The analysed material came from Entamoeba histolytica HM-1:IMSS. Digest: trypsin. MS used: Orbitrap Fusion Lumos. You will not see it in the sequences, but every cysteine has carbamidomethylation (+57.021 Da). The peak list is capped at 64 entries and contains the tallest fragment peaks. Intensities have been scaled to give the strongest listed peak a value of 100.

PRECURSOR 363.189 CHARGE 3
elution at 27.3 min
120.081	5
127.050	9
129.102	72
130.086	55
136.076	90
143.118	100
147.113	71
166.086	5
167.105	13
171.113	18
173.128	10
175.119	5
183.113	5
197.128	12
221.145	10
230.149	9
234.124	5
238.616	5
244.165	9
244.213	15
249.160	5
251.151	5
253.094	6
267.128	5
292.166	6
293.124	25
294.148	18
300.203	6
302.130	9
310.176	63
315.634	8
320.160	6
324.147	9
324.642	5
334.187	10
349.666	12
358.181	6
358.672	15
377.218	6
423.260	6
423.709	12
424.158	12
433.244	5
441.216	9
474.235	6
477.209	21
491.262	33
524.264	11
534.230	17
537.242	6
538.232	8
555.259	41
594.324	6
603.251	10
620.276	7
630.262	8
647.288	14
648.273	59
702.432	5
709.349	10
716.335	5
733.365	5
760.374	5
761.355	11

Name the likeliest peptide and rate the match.
QLHDGNIYK 0.99

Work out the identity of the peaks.
129.102	y1-18
130.086	y1-17
136.076	Imm-Y
147.113	y1
238.616	b4-18^2
251.151	internal LH
253.094	internal HD
267.128	b5-18^2
292.166	y2-18
310.176	y2
324.147	b6-18^2
324.642	b6-17^2
423.260	y3
423.709	y7^2
424.158	internal HDGN
477.209	b4-17
534.230	b5-17
594.324	y5
647.288	b6-18
648.273	b6-17
709.349	y6
760.374	b7-18
761.355	b7-17

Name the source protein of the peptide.
UDP-glucose:glycoprotein glucosyltransferase, putative (EHI_015280, C4M0W6), residues 552 to 560.

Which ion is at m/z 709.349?
Assignment for m/z 709.349: y6, i.e. the last 6 residues (DGNIYK), charge 1+.

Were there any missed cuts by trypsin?
No.